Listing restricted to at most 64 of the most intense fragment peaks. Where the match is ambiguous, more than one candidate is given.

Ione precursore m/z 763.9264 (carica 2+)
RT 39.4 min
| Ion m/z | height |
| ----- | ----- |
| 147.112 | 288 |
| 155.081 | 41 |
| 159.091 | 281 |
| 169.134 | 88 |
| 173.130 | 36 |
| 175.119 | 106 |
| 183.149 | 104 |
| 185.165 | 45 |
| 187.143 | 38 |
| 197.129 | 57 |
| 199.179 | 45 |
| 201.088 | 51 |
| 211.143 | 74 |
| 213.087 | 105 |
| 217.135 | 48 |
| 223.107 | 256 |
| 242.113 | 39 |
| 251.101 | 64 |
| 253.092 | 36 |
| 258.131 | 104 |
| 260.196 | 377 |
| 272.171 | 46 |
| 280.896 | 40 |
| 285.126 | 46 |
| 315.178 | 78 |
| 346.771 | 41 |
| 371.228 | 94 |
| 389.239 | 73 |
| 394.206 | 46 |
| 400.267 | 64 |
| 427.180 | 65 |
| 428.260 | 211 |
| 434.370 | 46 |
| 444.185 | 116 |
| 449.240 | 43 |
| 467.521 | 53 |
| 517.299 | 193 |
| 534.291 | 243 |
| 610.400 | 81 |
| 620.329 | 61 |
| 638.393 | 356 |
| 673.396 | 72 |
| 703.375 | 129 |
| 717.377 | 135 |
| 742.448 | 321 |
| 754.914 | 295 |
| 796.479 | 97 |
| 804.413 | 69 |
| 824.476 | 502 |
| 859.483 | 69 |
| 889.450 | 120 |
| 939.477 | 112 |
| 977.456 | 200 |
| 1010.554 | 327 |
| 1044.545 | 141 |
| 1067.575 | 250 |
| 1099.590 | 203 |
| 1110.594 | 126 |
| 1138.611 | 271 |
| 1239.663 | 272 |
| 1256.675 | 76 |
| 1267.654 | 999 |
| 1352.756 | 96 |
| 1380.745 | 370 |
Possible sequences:
1. RGTIPIWWGAELK (99%)
Molecular formula: C73H111N19O17
Calculated mass: 1525.8405 Da
Precursor mass error: -1.5 ppm
Intensity explained: 68%
Bond coverage: 9 of 12
Fragment assignments: y1 (147.11); immonium W (159.09); internal IP-CO (183.15); internal AE (201.09); internal IP (211.14); y2 (260.20); b3 (315.18); y3-H2O (371.23); y3 (389.24); a4 (400.27); b4 (428.26); internal WGAE (444.19); y5 (517.30); b9 2+ (534.29); a6 (610.40); b6 (638.39); y6 (703.38); p-H2O 2+ (754.91); a7 (796.48); b7 (824.48); y7 (889.45); b8 (1010.55); b9 (1067.58); y9 (1099.59); b10 (1138.61); a11 (1239.66); b11 (1267.65); b12 (1380.75)

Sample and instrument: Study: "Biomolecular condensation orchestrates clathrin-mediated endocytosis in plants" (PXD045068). Sample organism: Arabidopsis thaliana. Sample details: strain: PSB-D; material: cell suspension culture. The peptides result from digestion with trypsin. Source instrument: Q Exactive.